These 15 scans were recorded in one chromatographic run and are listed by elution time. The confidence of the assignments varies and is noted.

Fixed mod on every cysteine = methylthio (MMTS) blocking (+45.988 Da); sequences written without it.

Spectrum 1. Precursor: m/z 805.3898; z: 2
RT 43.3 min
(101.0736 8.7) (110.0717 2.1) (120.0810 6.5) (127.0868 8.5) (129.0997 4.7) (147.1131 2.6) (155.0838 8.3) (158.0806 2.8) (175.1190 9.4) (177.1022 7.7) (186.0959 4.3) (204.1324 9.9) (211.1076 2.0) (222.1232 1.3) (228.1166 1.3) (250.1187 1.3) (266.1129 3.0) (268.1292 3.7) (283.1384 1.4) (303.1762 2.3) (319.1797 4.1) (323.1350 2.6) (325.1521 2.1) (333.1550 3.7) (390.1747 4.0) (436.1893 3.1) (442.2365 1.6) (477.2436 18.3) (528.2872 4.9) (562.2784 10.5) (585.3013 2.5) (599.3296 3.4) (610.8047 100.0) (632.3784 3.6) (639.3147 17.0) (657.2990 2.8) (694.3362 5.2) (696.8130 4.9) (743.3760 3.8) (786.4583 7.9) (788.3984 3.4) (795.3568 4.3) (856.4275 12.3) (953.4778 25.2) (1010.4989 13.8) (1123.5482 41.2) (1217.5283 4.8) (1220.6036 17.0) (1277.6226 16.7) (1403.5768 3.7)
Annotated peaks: [(175.12, "y1 +R"), (303.18, "y3 +GA"), (528.29, "y6 +GPA"), (599.33, "y7 +A"), (743.38, "y9 +GS"), (856.43, "y10 +P[+15.9949]"), (953.48, "y11 +P"), (477.24, "y11++"), (1010.50, "y12 +G"), (1123.55, "y13 +P[+15.9949]"), (562.28, "y13++"), (1220.60, "y14 +P"), (610.80, "y14++"), (1277.62, "y15 +G"), (639.31, "y15++"), (333.16, "b3 +GFQ"), (390.17, "b4 +G"), (657.30, "b7 +PP[+15.9949]G"), (694.34, "y16-H2O++"), (177.10, "a2"), (211.11, "int. PP[+15.9949]"), (268.13, "int. GPP[+15.9949]"), (283.14, "int. QGP"), (325.15, "int. GPP[+15.9949]G"), (120.08, "imm(F)")]
Candidate: GFQGPP[+15.9949]GPP[+15.9949]GSAGPAGAR (moderate, 75%)
Observed mass: 1608.765 Da

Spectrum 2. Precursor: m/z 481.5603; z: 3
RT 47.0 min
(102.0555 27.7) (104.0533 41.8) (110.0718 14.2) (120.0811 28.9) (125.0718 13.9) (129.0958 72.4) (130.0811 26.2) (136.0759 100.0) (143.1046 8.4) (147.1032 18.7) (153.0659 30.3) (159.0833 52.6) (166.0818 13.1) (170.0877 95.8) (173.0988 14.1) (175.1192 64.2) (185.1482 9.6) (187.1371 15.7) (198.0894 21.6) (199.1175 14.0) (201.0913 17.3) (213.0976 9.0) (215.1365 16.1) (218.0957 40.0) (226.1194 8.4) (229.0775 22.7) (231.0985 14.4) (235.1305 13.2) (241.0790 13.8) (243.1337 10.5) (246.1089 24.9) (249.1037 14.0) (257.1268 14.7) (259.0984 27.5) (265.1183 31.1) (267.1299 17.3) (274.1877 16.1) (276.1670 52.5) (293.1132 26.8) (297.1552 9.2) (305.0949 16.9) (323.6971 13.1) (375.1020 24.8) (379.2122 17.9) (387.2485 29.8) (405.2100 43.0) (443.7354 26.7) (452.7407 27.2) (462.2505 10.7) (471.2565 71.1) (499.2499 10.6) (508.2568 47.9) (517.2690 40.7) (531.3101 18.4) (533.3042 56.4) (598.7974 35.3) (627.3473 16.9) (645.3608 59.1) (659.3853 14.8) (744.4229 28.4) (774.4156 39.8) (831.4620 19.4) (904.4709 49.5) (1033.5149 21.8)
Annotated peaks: [(175.12, "y1 +R"), (276.17, "y2 +T"), (405.21, "y3 +E"), (533.30, "y4 +K"), (323.70, "y5++ +I"), (904.47, "y7 +EE"), (452.74, "y7++"), (1033.51, "y8 +E"), (598.80, "y9++ +Y"), (379.21, "y6-H2O++"), (443.74, "y7-H2O++"), (508.26, "y8-H2O++"), (218.10, "a2"), (102.06, "imm(E)"), (104.05, "imm(M)"), (136.08, "imm(Y)")]
Candidate: NMYEEEIKETR via the M+1 peak (very high, 99%)
Observed mass: 1441.659 Da (M+1 peak)

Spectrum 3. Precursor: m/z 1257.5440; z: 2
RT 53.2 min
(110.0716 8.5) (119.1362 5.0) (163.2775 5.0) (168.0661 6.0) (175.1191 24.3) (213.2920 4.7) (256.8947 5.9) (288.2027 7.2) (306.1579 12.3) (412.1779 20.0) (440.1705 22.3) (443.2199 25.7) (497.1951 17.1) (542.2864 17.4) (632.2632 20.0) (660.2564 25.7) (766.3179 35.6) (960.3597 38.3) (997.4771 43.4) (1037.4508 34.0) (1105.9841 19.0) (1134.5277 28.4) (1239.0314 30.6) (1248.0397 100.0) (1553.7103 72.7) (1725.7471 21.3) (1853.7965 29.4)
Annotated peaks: [(175.12, "y1 +R"), (306.16, "y2 +M"), (443.22, "y3 +H"), (542.29, "y4 +V"), (997.48, "y9"), (1134.53, "y10 +H"), (1553.71, "y15"), (1725.75, "y17 +GD"), (1853.80, "y19 +GA"), (1037.45, "y21++ +GY"), (1105.98, "y22++ +H"), (440.17, "b5"), (497.20, "b6 +G"), (660.26, "b7 +Y"), (960.36, "b11"), (412.18, "a5"), (632.26, "a7"), (1248.04, "precursor-H2O++"), (110.07, "imm(H)")]
Candidate: GMGGHGYGAGDAGSGFHGGGHFVHMR via the M+1 peak (high, 90%)
Observed mass: 2513.073 Da (M+1 peak)

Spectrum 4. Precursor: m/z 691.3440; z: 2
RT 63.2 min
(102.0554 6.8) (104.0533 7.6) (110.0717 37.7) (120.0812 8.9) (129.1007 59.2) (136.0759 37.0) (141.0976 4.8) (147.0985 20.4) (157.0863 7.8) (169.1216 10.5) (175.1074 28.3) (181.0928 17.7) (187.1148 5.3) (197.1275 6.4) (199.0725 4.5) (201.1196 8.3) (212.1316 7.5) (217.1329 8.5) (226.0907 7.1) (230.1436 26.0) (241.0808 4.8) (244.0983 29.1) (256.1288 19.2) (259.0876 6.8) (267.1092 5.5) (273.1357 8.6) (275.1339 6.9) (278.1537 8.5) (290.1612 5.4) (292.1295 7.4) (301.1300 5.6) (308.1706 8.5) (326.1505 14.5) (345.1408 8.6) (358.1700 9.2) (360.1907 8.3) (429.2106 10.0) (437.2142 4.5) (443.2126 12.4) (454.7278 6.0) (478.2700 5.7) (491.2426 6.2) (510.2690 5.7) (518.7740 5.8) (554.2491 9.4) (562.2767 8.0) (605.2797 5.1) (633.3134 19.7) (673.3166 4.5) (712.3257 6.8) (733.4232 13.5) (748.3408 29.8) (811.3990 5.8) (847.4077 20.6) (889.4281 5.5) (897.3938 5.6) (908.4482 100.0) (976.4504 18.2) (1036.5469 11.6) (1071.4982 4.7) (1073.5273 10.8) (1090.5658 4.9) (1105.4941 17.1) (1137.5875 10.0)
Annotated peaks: [(712.33, "y5"), (811.40, "y6 +V"), (908.45, "y7 +P"), (454.73, "y7++"), (1036.55, "y8 +K"), (518.77, "y8++"), (1137.59, "y9 +T"), (345.14, "b3 +NET"), (510.27, "y8-NH3++"), (102.06, "imm(E)"), (104.05, "imm(M)"), (120.08, "imm(F)")]
Candidate: NETKPVQMMFR via the M+1 peak (very high, 99%)
Observed mass: 1380.673 Da (M+1 peak)

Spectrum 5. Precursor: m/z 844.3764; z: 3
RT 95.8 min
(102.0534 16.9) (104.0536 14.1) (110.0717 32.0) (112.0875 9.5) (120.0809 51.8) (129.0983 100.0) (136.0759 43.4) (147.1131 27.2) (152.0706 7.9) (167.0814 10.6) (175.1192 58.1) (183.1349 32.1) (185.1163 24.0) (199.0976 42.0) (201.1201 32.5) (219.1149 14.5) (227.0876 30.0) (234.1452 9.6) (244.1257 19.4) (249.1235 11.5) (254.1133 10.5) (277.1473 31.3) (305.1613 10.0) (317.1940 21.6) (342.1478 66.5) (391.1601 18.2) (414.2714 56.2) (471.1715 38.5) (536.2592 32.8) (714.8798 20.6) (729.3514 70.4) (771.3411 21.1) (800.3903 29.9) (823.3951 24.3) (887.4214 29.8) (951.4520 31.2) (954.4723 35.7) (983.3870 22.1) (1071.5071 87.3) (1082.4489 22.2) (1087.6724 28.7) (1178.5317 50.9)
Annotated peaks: [(175.12, "y1 +R"), (317.19, "y3 +AA"), (729.35, "y7"), (800.39, "y8 +A"), (887.42, "y9 +S"), (1071.51, "y11 +PS"), (536.26, "y11++"), (771.34, "y15++"), (391.16, "b3 +EFN"), (102.05, "a1"), (249.12, "a2"), (471.17, "int. PEDE"), (112.09, "imm(R-NH3)"), (120.08, "imm(F)")]
Candidate: EFNLEENIPEDEPSSAGPEEAAR via the M+1 peak (low, 55%) or EFNLEEN[+0.9840]IPEDEPSSAGPEEAAR (very low, 30%)
Observed mass: 2530.107 Da (M+1 peak)

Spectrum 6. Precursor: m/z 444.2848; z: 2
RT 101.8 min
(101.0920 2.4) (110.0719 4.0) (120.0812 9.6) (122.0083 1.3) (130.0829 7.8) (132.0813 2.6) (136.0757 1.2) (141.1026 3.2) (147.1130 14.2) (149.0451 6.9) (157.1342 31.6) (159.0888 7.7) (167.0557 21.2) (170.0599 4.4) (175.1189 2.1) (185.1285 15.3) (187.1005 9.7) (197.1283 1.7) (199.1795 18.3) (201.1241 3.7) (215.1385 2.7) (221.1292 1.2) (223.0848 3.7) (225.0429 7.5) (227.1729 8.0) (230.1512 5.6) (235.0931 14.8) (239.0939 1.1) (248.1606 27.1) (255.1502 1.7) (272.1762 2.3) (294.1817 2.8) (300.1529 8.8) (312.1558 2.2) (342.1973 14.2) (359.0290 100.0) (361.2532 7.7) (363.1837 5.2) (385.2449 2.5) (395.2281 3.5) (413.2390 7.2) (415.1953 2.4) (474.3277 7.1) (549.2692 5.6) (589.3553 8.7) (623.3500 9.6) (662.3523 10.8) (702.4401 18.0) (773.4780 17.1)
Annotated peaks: [(147.11, "y1 +K"), (248.16, "y2 +T"), (474.33, "y4 +LL"), (589.36, "y5 +D"), (702.44, "y6 +L"), (773.48, "y7 +A"), (185.13, "b2 +LA"), (413.24, "b4 +LD"), (230.15, "y2-H2O"), (395.23, "b4-H2O"), (157.13, "a2"), (385.24, "a4"), (300.15, "int. ALD")]
Candidate: LALDLLTK via the M+1 peak (very high, 99%)
Observed mass: 886.555 Da (M+1 peak)

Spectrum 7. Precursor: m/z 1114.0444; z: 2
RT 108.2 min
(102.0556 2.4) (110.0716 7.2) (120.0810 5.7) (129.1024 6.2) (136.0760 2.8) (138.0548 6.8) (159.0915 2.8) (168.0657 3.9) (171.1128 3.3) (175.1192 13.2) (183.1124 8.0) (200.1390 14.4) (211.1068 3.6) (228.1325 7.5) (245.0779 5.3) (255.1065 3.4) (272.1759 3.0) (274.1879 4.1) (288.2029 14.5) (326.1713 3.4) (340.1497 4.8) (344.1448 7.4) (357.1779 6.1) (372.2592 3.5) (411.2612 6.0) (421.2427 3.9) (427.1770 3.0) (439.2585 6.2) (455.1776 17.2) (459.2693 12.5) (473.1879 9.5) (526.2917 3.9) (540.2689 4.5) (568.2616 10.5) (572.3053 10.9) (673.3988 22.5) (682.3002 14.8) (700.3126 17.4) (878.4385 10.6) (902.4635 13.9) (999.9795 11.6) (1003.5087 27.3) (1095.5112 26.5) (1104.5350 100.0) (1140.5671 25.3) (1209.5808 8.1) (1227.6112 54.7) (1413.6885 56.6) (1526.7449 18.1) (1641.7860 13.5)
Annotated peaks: [(175.12, "y1 +R"), (274.19, "y2 +V"), (459.27, "y4 +GQ"), (673.40, "y6 +TI"), (902.46, "y8 +ND"), (1003.51, "y9 +T"), (1140.57, "y10 +H"), (1227.61, "y11 +S"), (1413.69, "y12 +W"), (1526.74, "y13 +I"), (1641.79, "y14 +D"), (999.98, "y17++ +EDL"), (228.13, "b2 +QV"), (357.18, "b3 +E"), (700.31, "b6 +DLD"), (1209.58, "y11-H2O"), (211.11, "b2-NH3"), (340.15, "b3-NH3"), (455.18, "b4-NH3"), (568.26, "b5-NH3"), (682.30, "b6-H2O"), (200.14, "a2"), (1104.54, "precursor-H2O++"), (171.11, "int. IG"), (245.08, "int. ED"), (344.14, "int. VED"), (473.19, "int. EDLD"), (102.06, "imm(E)"), (110.07, "imm(H)"), (159.09, "imm(W)")]
Candidate: QVEDLDIWSHTNDTIGQVR via the M+1 peak (very high, 99%)
Observed mass: 2226.074 Da (M+1 peak)

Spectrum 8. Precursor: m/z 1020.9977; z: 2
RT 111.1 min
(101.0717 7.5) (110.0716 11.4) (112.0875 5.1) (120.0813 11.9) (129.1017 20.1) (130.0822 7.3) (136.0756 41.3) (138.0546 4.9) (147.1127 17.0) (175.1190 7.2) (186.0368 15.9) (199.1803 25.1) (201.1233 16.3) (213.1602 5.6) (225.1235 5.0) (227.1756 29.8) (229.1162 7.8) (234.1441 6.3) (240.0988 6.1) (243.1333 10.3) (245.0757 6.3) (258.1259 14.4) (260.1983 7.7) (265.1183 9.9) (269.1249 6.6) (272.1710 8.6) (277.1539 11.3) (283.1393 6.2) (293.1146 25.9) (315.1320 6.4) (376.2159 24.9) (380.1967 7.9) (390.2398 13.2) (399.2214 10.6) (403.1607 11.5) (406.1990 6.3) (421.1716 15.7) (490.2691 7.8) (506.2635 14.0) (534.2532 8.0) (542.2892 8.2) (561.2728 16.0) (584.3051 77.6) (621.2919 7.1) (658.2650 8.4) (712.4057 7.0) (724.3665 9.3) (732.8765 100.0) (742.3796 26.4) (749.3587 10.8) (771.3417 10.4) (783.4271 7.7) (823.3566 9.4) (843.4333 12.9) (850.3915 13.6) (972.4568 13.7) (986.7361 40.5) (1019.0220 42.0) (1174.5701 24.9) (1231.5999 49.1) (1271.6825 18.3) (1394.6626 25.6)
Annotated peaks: [(147.11, "y1 +K"), (260.20, "y2 +I"), (506.26, "y4 +N[+0.9840]M"), (621.29, "y5 +D"), (749.36, "y6 +Q"), (850.39, "y7 +T"), (1174.57, "y10 +PNL"), (1231.60, "y11 +G"), (1394.66, "y12 +Y"), (227.18, "b2 +IL"), (390.24, "b3 +Y"), (129.10, "y1-H2O"), (199.18, "a2"), (269.12, "int. GPN"), (403.16, "int. YEQ-H2O"), (406.20, "int. LYE"), (421.17, "int. YEQ"), (534.25, "int. LYEQ"), (101.07, "imm(Q)"), (136.08, "imm(Y)")]
Candidate: ILYEQYGPNLTQDN[+0.9840]MIK (high, 95%)
Observed mass: 2039.981 Da

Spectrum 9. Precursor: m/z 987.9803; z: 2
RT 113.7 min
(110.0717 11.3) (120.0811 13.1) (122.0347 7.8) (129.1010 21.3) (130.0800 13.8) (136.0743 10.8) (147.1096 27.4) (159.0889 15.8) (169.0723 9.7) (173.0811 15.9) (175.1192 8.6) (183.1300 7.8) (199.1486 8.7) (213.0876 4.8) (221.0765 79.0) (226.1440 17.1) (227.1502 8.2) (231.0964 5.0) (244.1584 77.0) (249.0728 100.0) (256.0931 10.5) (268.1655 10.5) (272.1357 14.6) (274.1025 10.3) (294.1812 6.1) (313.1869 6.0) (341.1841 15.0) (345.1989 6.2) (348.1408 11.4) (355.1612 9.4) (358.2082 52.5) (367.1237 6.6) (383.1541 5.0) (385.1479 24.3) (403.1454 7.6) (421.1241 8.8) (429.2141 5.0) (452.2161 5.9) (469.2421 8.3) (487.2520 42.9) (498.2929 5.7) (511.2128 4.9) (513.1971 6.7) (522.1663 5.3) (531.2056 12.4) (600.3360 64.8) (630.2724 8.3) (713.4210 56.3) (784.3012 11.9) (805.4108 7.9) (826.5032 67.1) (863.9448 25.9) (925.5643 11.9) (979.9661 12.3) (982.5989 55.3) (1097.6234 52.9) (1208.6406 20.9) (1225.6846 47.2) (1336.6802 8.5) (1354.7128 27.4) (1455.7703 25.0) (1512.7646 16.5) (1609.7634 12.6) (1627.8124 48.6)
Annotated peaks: [(358.21, "y3 +NPK"), (487.25, "y4 +E"), (600.34, "y5 +L"), (713.42, "y6 +L"), (826.50, "y7 +L"), (925.56, "y8 +V"), (982.60, "y9 +G"), (1097.62, "y10 +D"), (1225.68, "y11 +Q"), (1354.71, "y12 +E"), (1455.77, "y13 +T"), (1627.81, "y15 +N[+0.9840]G"), (863.94, "y16++ +V"), (249.07, "b2 +VC"), (348.14, "b3 +V"), (129.10, "y1-H2O"), (341.18, "y3-NH3"), (469.24, "y4-H2O"), (1208.64, "y11-NH3"), (805.41, "y15-H2O++"), (221.08, "a2"), (213.09, "int. TE-H2O"), (231.10, "int. TE"), (256.09, "int. N[+0.9840]GT-H2O"), (274.10, "int. N[+0.9840]GT"), (403.15, "int. N[+0.9840]GTE"), (421.12, "int. CVN[+0.9840]G")]
Candidate: VCVN[+0.9840]GTEQDGVLLLENPK (high, 90%)
Observed mass: 1973.946 Da

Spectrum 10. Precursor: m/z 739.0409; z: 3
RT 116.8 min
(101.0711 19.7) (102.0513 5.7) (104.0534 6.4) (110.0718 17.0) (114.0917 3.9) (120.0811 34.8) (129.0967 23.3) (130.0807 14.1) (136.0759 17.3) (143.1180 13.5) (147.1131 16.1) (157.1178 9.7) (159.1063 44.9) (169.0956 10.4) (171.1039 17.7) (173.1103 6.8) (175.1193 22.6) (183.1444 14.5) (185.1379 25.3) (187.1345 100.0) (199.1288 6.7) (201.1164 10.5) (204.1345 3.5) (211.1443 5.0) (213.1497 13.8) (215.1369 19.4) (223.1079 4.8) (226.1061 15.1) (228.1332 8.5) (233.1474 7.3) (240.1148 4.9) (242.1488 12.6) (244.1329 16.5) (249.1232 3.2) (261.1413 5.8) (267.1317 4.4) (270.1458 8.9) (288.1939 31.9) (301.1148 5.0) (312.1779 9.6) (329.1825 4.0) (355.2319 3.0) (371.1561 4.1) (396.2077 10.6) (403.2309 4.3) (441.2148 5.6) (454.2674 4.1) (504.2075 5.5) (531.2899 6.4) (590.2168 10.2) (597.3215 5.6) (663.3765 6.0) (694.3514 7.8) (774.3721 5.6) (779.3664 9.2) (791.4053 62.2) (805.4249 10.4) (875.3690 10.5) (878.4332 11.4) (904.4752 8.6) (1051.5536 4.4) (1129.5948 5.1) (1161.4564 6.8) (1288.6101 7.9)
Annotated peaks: [(175.12, "y1 +R"), (403.23, "y3 +DI"), (531.29, "y4 +Q"), (694.35, "y5 +Y"), (791.41, "y6 +P"), (396.21, "y6++"), (1051.55, "y8 +FI"), (215.14, "b2 +TI"), (329.18, "b3 +N"), (774.37, "y6-NH3"), (504.21, "int. PYQD"), (101.07, "imm(Q)"), (120.08, "imm(F)"), (136.08, "imm(Y)")]
Candidate: TINETFVDKDFIPYQDIR via the M+1 peak (very high, 99%)
Observed mass: 2214.101 Da (M+1 peak)

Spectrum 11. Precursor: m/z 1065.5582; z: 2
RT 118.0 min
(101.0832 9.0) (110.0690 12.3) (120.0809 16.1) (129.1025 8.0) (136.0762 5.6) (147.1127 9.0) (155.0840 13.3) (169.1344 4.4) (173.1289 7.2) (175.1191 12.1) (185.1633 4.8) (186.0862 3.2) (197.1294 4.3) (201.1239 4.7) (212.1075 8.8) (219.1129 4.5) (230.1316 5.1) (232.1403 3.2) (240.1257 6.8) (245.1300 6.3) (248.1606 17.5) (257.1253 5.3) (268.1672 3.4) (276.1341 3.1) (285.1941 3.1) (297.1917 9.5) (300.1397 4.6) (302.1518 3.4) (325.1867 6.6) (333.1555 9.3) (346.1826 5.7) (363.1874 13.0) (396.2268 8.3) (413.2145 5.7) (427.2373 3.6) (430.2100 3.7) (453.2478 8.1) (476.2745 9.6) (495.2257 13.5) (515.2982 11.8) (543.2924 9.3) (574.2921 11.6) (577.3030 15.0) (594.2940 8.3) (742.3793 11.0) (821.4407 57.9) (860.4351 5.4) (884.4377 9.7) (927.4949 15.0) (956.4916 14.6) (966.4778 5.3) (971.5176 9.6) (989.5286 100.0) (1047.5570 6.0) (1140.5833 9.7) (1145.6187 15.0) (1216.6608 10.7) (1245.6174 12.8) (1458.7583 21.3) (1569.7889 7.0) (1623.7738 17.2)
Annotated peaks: [(147.11, "y1 +K"), (248.16, "y2 +T"), (363.19, "y3 +D"), (476.27, "y4 +I"), (821.44, "y7 +PFT"), (989.53, "y9 +PA"), (1145.62, "y11 +GV"), (1216.66, "y12 +A"), (1458.76, "y15 +GGQ"), (927.49, "y19++"), (219.11, "b2 +AF"), (276.13, "b3 +G"), (430.21, "b5 +PG"), (543.29, "b6 +L"), (1140.58, "b13"), (129.10, "y1-H2O"), (971.52, "y9-H2O"), (1569.79, "y16-NH3"), (966.48, "b11-H2O"), (515.30, "a6"), (169.13, "int. VP-CO"), (186.09, "int. QG"), (197.13, "int. VP"), (245.13, "int. PF"), (257.13, "int. GQA"), (268.17, "int. PGL"), (302.15, "int. FGP"), (325.19, "int. GPGL"), (396.23, "int. PGLQ"), (453.25, "int. PGLQG"), (120.08, "imm(F)")]
Candidate: AFGPGLQGGQAGVPAPFTIDTK via the M+1 peak (very high, 99%)
Observed mass: 2129.102 Da (M+1 peak)

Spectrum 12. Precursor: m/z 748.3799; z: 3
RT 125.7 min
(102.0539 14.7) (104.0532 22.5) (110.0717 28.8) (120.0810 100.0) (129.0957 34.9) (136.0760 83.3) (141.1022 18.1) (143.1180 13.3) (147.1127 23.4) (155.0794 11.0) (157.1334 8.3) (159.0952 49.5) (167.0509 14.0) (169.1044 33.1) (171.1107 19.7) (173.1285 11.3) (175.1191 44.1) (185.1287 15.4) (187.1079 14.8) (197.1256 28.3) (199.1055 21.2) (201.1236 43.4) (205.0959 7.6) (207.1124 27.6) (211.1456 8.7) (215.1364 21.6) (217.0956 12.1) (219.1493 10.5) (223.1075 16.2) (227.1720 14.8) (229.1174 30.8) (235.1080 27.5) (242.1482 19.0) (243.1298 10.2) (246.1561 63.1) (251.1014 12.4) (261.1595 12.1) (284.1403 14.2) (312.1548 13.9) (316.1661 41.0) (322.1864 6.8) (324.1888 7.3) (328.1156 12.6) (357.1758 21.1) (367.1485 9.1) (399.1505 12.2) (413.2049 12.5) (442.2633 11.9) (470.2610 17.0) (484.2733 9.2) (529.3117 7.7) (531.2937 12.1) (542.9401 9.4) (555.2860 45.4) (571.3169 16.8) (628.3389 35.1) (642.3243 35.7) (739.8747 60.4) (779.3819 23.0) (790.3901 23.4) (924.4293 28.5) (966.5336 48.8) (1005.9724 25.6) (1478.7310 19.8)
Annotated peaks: [(175.12, "y1 +R"), (246.16, "y2 +A"), (555.29, "y5 +PPD"), (642.32, "y6 +S"), (779.38, "y7 +H"), (1478.73, "y14"), (739.87, "y14++"), (790.39, "y15++ +T"), (235.11, "b2 +FS"), (217.10, "b2-H2O"), (316.17, "b3-H2O"), (207.11, "a2"), (357.18, "int. TPAS"), (102.05, "imm(E)"), (104.05, "imm(M)"), (110.07, "imm(H)"), (120.08, "imm(F)")]
Candidate: FSVESLTPASLSLMHSPPDAR via the M+1 peak (high, 90%)
Observed mass: 2242.118 Da (M+1 peak)

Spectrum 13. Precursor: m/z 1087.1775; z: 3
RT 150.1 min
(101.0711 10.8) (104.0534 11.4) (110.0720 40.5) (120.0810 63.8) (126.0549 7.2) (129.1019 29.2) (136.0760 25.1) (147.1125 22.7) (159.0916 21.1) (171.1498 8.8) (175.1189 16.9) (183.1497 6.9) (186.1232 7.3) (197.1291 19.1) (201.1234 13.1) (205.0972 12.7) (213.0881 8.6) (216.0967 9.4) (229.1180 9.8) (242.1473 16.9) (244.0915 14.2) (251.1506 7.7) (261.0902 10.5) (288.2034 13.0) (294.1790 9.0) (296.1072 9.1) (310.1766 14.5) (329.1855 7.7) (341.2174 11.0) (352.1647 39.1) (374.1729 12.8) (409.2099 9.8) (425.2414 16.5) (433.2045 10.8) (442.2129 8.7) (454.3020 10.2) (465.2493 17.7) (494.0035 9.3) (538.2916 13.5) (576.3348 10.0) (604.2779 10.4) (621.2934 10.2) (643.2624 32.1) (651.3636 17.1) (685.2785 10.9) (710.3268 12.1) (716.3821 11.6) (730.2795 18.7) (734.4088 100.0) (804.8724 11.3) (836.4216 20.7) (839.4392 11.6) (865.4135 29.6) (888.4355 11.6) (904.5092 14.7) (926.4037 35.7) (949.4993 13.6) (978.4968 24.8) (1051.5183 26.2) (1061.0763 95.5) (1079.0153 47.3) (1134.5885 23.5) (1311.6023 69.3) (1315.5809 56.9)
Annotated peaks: [(147.11, "y1 +K"), (310.18, "y2 +Y"), (538.29, "y4 +LD"), (734.41, "y6 +PV"), (904.51, "y8 +GI"), (888.44, "y16++"), (621.29, "b5"), (865.41, "b7 +LM"), (433.20, "b7++"), (978.50, "b8 +I"), (129.10, "y1-H2O"), (374.17, "int. MIE"), (425.24, "int. PVLD"), (101.07, "imm(Q)"), (104.05, "imm(M)"), (120.08, "imm(F)"), (136.08, "imm(Y)")]
Candidate: KEFTDLMIEMEDQTNDVNEAGIPVLDYK via the M+2 peak (very low, 35%) or KEFTDLMIEMEDQTNDVN[+0.9840]EAGIPVLDYK via the M+1 peak (very low, 25%) or KEFTDLMIEMEDQTN[+0.9840]DVNEAGIPVLDYK via the M+1 peak (very low, 20%) or KEFTDLMIEMEDQ[+0.9840]TNDVNEAGIPVLDYK via the M+1 peak (very low, 5%)
Observed mass: 3258.511 Da (M+2 peak)

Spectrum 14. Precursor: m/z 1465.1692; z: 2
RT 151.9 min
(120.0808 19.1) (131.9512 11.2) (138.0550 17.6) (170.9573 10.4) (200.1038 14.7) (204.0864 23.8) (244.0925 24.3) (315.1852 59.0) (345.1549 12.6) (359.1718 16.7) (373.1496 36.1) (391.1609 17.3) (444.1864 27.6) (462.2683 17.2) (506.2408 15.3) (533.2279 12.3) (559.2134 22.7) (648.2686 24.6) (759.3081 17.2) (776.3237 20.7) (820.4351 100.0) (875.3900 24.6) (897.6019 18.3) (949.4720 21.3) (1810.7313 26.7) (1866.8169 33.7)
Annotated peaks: [(462.27, "y4"), (820.44, "y7 +PFN"), (949.47, "y8 +E"), (1866.82, "y16"), (244.09, "b2 +EN"), (391.16, "b3 +F"), (648.27, "b6 +ADA"), (776.32, "b7 +Q"), (875.39, "b8 +V"), (373.15, "b3-H2O"), (444.19, "b4-H2O"), (559.21, "b5-H2O"), (759.31, "b7-NH3"), (200.10, "int. AQ"), (359.17, "int. PFN"), (506.24, "int. PFNF"), (120.08, "imm(F)")]
Candidate: ENFADAQVSVVDCPDLTQEPFNFPAK via the M+2 peak (high, 90%)
Observed mass: 2928.324 Da (M+2 peak)

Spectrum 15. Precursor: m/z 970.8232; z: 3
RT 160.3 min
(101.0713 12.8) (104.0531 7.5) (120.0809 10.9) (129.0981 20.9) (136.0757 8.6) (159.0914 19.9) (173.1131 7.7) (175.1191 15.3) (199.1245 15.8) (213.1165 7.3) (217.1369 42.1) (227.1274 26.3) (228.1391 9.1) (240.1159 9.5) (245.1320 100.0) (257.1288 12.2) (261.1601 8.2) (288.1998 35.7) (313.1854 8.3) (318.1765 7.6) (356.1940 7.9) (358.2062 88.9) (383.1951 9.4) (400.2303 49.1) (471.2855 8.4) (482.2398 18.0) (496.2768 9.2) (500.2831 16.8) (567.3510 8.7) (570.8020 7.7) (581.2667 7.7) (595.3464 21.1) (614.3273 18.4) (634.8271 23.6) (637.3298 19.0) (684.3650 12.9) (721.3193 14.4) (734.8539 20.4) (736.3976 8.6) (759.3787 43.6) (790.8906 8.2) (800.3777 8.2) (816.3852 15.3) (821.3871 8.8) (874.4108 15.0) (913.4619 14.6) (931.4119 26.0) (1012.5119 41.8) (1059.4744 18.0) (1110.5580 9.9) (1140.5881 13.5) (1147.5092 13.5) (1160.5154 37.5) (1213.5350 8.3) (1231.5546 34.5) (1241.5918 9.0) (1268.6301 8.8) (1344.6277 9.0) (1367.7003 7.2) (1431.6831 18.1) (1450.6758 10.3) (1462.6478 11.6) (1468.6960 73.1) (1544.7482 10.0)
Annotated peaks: [(175.12, "y1 +R"), (400.23, "y3 +PQ"), (759.38, "y6 +PFD"), (874.41, "y7 +D"), (1147.51, "y9 +SW"), (1462.65, "y12 +SDL"), (496.28, "b5"), (595.35, "b6 +V"), (567.35, "a6"), (101.07, "imm(Q)"), (120.08, "imm(F)"), (159.09, "imm(W)")]
Candidate: LPDVAVPTIQNGAAVSDLSWDPFDPQR via the M+2 peak (moderate, 80%) or LPDVAVPTIQN[+0.9840]GAAVSDLSWDPFDPQR via the M+1 peak (very low, 5%)
Observed mass: 2909.448 Da (M+2 peak)

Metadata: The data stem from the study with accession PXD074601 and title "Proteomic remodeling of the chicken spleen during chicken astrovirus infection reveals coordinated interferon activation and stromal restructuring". Sampled organism(s): Gallus gallus. The proteins underwent trypsin digestion. These spectra were measured on Q Exactive.